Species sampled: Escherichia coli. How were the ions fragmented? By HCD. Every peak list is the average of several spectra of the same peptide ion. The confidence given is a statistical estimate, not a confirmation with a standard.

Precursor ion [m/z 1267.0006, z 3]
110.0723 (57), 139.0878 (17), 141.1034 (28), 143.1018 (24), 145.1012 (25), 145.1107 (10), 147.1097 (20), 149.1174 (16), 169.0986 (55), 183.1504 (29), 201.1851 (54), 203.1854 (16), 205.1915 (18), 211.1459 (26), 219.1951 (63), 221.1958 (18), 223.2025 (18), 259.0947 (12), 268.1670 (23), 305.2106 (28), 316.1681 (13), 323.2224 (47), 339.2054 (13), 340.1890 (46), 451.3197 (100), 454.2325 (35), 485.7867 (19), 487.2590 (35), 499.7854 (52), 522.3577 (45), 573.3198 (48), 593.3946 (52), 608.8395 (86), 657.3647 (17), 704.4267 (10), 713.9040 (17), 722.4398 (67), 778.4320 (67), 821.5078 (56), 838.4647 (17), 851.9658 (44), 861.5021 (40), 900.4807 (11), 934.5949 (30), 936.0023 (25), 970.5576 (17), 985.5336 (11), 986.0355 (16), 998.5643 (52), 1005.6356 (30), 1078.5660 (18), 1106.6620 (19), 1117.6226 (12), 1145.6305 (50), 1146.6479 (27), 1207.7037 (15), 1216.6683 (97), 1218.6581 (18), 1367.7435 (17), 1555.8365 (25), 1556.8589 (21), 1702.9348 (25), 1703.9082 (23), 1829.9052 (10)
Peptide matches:
- (+304.21)-LDGASLHFAPLEFPAVADFEC(+57.02)TTALVEAAK(+304.21) - 99%
Mods: an iTRAQ 8-plex tag on the N-terminus, carbamidomethylation on C21 and an iTRAQ 8-plex tag on K30
Elemental formula: C159[13C]14H268N40[15N]2O51S
Calculated mass: 3797.9800 Da
Share of listed intensity explained: 79%
Bond coverage: 22 of 29
Species: Escherichia coli
Order not fixed by the main ion series: L1-L6, A17-D18, F19-E20
Labelled peaks: y1 = 451.3197 | b9 = 1216.6683 | b9^2 = 608.8395 | y4 = 722.4398 | b12^2 = 778.4320 | Imm-H = 110.0723 | y5 = 821.5078 | internal AP = 169.0986 | b7^2 = 499.7854 | b7 = 998.5643 | y3 = 593.3946 | b8 = 1145.6305 | b8^2 = 573.3198 | internal PLE = 340.1890 | y2 = 522.3577 | b13^2 = 851.9658 | b6 = 861.5021 | internal PAVAD = 454.2325 | internal PLEF = 487.2590 | y6 = 934.5949 | y7 = 1005.6356 | internal PL-28 = 183.1504 | whole tag = 305.2106 | internal AP-28 = 141.1034 | b8 M+1 = 1146.6479 | internal PL = 211.1459 | b12 = 1555.8365 | b13 = 1702.9348 | b15^2 = 936.0023 | internal PAV = 268.1670 | b12 M+1 = 1556.8589 | y8 = 1106.6620 | b18^2 = 1078.5660 | b11^2 = 713.9040 | y10 = 1367.7435 | a7 = 970.5576 | b10^2 = 657.3647 | b16^2 M+1 = 986.0355 | y9 = 1207.7037 | internal PAVA = 339.2054 | internal FAP = 316.1681 | a8 = 1117.6226 | b14^2 = 900.4807 | b16^2 = 985.5336 | y14 = 1829.9052 | y4-18 = 704.4267